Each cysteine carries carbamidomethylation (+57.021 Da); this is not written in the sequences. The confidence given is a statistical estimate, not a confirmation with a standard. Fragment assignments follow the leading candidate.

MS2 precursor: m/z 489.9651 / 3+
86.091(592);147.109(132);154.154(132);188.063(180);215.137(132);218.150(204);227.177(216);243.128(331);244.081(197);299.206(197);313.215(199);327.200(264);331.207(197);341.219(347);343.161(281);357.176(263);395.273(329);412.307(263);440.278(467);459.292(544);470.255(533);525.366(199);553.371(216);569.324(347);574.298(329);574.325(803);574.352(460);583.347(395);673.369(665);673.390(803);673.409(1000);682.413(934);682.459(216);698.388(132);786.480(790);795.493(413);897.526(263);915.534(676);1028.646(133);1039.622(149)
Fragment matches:
218.150  y2
299.206  a4
327.200  b4
341.219  internal-GGLI
343.161  internal-VDQ
357.176  internal-DQL
440.278  b5
459.292  y4
553.371  b6
574.325  y5
673.390  y6
682.413  b7
786.480  y7
795.493  b8
First choice: IVGGLIELVDQLAK [99%]
Mods: none; Monoisotopic mass: 1466.8708 Da; Error: +1.8 ppm; Explained intensity: 44%; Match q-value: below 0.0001; Taxon: Homo sapiens; Stretches of unproven order: I1-G4, Q11-L12, A13-K14

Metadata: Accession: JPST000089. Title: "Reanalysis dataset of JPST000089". The sample is from Homo sapiens. Sample details: strain: TIG-120; material: dermal fibroblast cells. The proteins underwent trypsin digestion. The mass spectrometer used for acquisition was TripleTOF 5600.